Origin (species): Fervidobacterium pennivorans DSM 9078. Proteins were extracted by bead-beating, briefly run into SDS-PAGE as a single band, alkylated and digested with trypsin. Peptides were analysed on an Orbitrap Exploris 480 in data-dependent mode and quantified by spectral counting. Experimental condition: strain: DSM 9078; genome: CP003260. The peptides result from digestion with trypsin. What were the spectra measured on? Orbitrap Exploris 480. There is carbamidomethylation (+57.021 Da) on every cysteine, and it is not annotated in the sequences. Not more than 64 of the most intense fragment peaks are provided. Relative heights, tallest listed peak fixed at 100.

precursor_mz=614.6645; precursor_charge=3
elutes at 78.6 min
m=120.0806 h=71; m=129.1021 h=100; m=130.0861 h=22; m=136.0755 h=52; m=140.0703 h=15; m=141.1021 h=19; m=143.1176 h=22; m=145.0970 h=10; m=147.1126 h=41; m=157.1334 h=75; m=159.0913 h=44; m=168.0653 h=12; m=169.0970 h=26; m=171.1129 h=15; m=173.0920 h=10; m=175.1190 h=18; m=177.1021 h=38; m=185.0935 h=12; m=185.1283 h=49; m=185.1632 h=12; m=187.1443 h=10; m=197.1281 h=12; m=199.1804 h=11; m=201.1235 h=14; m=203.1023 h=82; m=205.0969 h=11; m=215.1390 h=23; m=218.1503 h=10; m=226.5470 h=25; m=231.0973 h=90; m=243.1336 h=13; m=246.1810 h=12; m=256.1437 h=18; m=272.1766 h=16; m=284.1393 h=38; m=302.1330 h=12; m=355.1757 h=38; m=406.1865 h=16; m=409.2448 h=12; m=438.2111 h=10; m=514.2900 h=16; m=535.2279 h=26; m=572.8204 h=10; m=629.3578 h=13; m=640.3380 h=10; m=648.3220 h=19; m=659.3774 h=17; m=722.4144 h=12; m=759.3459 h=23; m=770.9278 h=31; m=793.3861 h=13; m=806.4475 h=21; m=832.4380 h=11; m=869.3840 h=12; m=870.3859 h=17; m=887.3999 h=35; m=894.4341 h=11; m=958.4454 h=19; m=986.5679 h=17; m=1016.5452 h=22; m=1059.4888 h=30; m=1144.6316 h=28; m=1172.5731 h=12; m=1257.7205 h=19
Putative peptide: TEAPWIKDIEHLYVK (99%)
Mods: none
Monoisotopic mass: 1840.9723 Da
Precursor mass error: -0.4 ppm
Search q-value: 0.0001
Protein: DUF4382 domain-containing protein (Ferpe_0803, H9UBM6)
Position in protein: 65-79
Protein's organism: Fervidobacterium pennivorans
Observed mass: 1840.972 Da
Peaks accounted for: 129.10 -> y1-H2O | 130.09 -> y1-NH3 | 136.08 -> Y immonium | 147.11 -> y1 | 159.09 -> W immonium | 203.10 -> a2 | 231.10 -> b2 | 246.18 -> y2 | 302.13 -> b3 | 355.18 -> int(APW) | 409.24 -> y3 | 514.29 -> y12^3 | 572.82 -> y9^2 | 629.36 -> y10^2 | 770.93 -> y12^2 | 806.45 -> y13^2 | 1016.55 -> y8 | 1144.63 -> y9 | 1257.72 -> y10